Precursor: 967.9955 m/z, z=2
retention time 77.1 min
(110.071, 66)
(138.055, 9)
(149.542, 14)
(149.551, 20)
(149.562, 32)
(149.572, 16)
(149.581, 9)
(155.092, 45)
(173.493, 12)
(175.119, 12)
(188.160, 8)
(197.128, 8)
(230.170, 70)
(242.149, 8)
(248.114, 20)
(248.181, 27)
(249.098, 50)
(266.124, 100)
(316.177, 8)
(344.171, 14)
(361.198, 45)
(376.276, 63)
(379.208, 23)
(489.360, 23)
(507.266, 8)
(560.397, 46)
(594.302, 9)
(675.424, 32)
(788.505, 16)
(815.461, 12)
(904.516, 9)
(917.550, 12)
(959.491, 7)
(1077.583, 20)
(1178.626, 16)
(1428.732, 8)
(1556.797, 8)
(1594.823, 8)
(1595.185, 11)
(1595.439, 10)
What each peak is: 376.276 (y1 +K[TMT6plex]), 489.360 (y2 +L), 560.397 (y3 +A), 675.424 (y4 +D), 788.505 (y5 +I), 917.550 (y6 +E), 1077.583 (y7 +C[Carbamidomethyl]), 1178.626 (y8 +T), 1428.732 (y10 +SY), 1556.797 (y11 +Q), 266.124 (b2 +HQ), 379.208 (b3 +I), 507.266 (b4 +Q), 594.302 (b5 +S), 248.114 (b2-18), 249.098 (b2-17), 361.198 (b3-18), 959.491 (precursor-17(2+)), 242.149 (int. QI), 110.071 (immonium H), 230.170 (tag ion)
Suggested sequence: HQIQSYTC[Carbamidomethyl]EIDALK[TMT6plex] - very strong
Modifications: carbamidomethylation on C8 and a TMT 6/10/11-plex tag on K14
Elemental formula: C81[13C]4H136N21[15N]O27S
Monoisotopic mass: 1933.9771 Da
Explained intensity: 70%
Cleavages seen: 12 of 13
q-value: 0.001
Residues whose order the peaks leave open: H1-Q2

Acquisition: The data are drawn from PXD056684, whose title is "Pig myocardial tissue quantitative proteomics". Sample: Sus scrofa domesticus. Experimental condition: strain: Large White; material: myocardial tissue. Protein cleavage by trypsin. Instrument = Orbitrap Fusion; fragmentation = HCD.